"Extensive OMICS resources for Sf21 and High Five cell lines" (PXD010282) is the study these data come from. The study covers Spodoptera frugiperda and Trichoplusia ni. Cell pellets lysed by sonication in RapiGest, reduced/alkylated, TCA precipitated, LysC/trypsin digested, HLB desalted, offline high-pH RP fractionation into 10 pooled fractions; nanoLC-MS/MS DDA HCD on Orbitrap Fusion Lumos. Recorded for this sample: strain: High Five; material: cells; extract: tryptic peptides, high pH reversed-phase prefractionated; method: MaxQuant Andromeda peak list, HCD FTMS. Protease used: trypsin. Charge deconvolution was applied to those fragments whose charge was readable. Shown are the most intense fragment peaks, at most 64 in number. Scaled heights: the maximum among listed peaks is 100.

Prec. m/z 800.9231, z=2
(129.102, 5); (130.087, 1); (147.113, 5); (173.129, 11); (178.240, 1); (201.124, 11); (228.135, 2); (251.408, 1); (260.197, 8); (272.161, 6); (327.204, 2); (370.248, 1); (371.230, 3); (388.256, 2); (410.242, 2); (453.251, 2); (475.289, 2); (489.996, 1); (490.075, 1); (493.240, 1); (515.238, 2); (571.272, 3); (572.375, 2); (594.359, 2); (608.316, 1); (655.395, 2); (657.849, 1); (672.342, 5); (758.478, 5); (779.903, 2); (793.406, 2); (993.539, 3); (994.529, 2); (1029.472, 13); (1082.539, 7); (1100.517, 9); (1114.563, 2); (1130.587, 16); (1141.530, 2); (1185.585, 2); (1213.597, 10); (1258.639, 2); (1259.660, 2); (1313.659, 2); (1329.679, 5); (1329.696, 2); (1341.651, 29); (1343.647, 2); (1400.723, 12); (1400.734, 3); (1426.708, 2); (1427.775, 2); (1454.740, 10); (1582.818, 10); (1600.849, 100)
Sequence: TVAAQHNLGDALQLK plus a sodium ion in place of a proton (+21.982 Da), site not determined
Probability: 90%
From protein: Eukaryotic translation initiation factor 3 subunit C (LOC113503061, A0A7E5WK01) | Position in protein: 338-352
Fragment ions:
y1: 147.11
y2: 260.20
y3: 388.26
y5: 572.38
y9: 993.54
y10: 1130.59
y11: 1258.64
y12: 1329.70
y13: 1400.72
b2: 201.12
b3: 272.16
b6: 608.32
b10: 1029.47
b10^2: 515.24
b11: 1100.52
b12: 1213.60
b13: 1341.65
b14: 1454.74
y1-18: 129.10
y1-17: 130.09
y3-18: 370.25
y3-17: 371.23
b5-18: 453.25
a2: 173.13
a13: 1313.66
prec: 1600.85
int NL: 228.14